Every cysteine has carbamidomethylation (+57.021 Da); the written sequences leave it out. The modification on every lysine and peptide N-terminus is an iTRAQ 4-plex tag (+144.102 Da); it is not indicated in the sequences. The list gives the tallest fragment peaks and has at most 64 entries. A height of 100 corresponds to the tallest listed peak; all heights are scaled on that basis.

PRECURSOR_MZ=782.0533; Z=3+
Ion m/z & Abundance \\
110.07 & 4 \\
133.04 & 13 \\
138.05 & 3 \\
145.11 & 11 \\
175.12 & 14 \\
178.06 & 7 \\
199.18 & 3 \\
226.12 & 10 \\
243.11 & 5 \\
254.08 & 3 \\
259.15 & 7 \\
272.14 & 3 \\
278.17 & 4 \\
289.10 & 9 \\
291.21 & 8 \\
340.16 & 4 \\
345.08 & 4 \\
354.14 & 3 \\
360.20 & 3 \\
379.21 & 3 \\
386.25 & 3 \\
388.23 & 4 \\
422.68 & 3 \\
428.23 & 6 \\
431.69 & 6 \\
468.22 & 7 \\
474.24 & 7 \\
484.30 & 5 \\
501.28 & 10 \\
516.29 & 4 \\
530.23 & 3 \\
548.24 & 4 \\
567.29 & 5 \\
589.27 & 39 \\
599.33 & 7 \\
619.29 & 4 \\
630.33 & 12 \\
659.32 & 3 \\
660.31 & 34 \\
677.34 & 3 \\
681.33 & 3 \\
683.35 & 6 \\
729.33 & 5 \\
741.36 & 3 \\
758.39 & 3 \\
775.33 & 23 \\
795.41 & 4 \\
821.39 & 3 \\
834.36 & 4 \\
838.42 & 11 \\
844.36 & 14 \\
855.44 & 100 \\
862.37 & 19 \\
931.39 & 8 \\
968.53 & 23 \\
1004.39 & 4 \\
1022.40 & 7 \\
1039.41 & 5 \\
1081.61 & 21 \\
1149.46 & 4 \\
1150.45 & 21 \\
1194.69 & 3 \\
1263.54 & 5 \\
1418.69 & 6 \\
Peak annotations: 175.12 (y1 +R), 388.23 (y3 +VN), 516.29 (y4 +Q), 630.33 (y5 +N), 758.39 (y6 +Q), 855.44 (y7 +P), 428.23 (y7^2), 968.53 (y8 +I), 1081.61 (y9 +I), 1194.69 (y10 +I), 259.15 (b1 +N), 360.20 (b2 +T), 474.24 (b3 +N), 589.27 (b4 +D), 660.31 (b5 +A), 775.33 (b6 +N(+0.98)), 862.37 (b7 +S), 1022.40 (b8 +C), 1150.45 (b9 +Q), 1263.54 (b10 +I), 272.14 (y2-NH3), 741.36 (y6-NH3), 838.42 (y7-NH3), 844.36 (b7-H2O), 1004.39 (b8-H2O), 226.12 (internal PQ), 243.11 (internal QN), 289.10 (internal CQ), 340.16 (internal PQN), 468.22 (internal PQNQ), 567.29 (internal PQNQV), 681.33 (internal PQNQVN), 133.04 (Imm-C(cam)), 145.11 (tag ion)
Candidates, best first:
1. NTNDAN(+0.98)SCQIIIPQNQVNR - near certain
Monoisotopic mass: 2343.1359 Da; Error: +0.9 ppm; Explained intensity: 77%; Backbone bonds with an ion: 17 of 18; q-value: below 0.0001; Order not shown by the fragments: V17-N18

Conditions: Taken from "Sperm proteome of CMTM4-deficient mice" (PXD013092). Sample: Mus musculus. The sample: material: sperm; itraq mix: Cmtm4 knockout and wild type. Proteins were digested with trypsin. The instrument used was Q Exactive.